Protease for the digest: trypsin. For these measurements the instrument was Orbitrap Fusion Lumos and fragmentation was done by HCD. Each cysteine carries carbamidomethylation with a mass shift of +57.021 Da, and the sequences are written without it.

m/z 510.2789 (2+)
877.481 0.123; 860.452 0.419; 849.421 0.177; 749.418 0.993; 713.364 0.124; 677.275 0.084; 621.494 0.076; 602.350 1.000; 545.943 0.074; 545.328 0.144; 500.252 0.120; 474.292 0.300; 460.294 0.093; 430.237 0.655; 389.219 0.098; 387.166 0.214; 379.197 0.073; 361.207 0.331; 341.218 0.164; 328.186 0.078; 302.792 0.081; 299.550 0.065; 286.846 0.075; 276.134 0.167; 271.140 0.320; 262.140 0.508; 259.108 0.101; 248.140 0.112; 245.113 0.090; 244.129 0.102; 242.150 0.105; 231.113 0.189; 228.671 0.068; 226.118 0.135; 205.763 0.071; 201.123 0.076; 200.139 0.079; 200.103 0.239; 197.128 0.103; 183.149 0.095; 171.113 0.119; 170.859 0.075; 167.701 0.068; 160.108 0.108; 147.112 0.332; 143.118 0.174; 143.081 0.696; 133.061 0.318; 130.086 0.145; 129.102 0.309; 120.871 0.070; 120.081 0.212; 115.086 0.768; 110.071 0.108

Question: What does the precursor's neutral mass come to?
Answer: It is 1018.543 Da, since (m/z − 1.00728) × 2 gives that value.

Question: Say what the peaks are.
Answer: 115.086 a2; 120.081 Imm-F; 129.102 y1-H2O; 130.086 y1-NH3; 143.081 b2; 147.112 y1; 200.103 int(AQ); 242.150 int(GAL); 244.129 y2-H2O; 245.113 y2-NH3; 248.140 int(QF-CO); 262.140 y2; 271.140 b3; 276.134 int(QF); 328.186 int(LVD); 341.218 int(GALV); 361.207 y3; 389.219 int(FGAL); 430.237 y8-H2O++; 474.292 y4; 545.328 y5; 602.350 y6; 749.418 y7; 860.452 y8-NH3; 877.481 y8

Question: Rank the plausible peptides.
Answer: AAQFGALVDK
Confidence: high, 99%

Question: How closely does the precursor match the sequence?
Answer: m/z calculated: 510.2796. Resulting error: -1.5 ppm.

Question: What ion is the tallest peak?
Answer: The ion at m/z 602.350 is y6, corresponding to the last 6 residues (GALVDK), charge 1+.

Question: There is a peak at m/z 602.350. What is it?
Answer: m/z 602.350 is due to y6, that is, the last 6 residues (GALVDK), charge 1+.

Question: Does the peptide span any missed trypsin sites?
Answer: Count: 0.